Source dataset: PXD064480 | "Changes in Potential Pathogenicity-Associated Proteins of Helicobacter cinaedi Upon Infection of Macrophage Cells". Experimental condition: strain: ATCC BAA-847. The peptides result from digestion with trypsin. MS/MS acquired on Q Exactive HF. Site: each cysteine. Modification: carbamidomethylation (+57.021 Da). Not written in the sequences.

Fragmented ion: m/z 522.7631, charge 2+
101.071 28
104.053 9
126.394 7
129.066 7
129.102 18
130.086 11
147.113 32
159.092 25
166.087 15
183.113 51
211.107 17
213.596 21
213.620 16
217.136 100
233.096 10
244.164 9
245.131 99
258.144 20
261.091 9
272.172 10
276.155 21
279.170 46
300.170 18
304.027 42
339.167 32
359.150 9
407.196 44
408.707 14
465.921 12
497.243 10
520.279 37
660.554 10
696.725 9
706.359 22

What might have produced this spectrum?
[Gln->pyro-Glu]-QVQWLMEK [99%]

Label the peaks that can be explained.
101.071: imm. Q, 104.053: imm. M, 129.102: y1-H2O, 130.086: y1-NH3, 147.113: y1, 159.092: imm. W, 183.113: a2, 211.107: b2, 258.144: y2-H2O, 276.155: y2, 339.167: b3, 407.196: y3, 408.707: y6-H2O(2+), 520.279: y4, 706.359: y5

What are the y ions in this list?
y1, y2, y3, y4 and y5.

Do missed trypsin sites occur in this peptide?
None were missed.

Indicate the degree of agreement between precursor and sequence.
The calculated m/z equals 522.7628; accordingly, the error equals +0.6 ppm.

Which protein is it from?
Phosphate ABC transporter substrate-binding protein (HCBAA847_0507, A0AAI8QGH7), residues 46 to 53.